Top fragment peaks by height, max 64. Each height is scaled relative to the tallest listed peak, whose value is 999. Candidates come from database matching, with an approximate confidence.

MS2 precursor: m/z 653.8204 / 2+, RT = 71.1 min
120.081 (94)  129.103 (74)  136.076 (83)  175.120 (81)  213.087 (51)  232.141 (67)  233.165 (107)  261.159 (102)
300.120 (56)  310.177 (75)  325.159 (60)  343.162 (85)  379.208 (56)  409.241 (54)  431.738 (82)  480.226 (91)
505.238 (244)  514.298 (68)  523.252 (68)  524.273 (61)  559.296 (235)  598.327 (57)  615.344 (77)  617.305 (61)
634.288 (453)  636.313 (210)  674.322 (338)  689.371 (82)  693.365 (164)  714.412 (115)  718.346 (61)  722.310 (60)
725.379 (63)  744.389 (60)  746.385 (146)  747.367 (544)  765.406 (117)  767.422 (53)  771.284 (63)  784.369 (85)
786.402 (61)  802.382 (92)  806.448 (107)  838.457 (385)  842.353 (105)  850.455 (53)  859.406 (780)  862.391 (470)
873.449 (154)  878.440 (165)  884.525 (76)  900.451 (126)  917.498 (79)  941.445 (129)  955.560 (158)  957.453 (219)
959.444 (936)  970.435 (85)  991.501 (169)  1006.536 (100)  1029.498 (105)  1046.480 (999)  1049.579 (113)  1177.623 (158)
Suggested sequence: FLSPDIEGTDGR (confidence 0.99)
Modifications: none; Monoisotopic mass: 1305.6201 Da; Precursor error: +4.7 ppm; Backbone bonds with an ion: 9 of 11; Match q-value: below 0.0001; Precursor neutral mass: 1305.626 Da; Order not fixed by the main ion series: F1-L2, T9-D10
Peak assignments:
mz,ion
175.120,y1
232.141,y2
505.238,y5
634.288,y6
747.367,y7
862.391,y8
959.444,y9
480.226,y9^2
1046.480,y10
261.159,b2
859.406,b8
941.445,y9-H2O
233.165,a2
213.087,internal PD
300.120,internal SPD
120.081,imm F

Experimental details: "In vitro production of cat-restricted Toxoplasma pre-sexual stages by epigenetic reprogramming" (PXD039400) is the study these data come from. The study's record names Homo sapiens and Toxoplasma gondii RH. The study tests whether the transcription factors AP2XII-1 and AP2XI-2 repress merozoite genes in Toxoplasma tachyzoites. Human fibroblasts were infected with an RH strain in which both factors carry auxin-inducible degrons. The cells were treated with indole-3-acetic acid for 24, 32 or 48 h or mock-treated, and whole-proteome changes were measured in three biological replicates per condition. Recorded for this sample: strain: RH AP2XII-1 mAID / AP2XI-2 mAID; material: infected human foreskin fibroblast cells; genotype: AP2XII-1 and AP2XI-2 conditional double knockdown (auxin-inducible degron); treatment: indole-3-acetic acid (AP2 depletion); time: 48 h; medium: DMEM with 10% fetal bovine serum. Cleaved with trypsin. The instrument used was Q Exactive HF.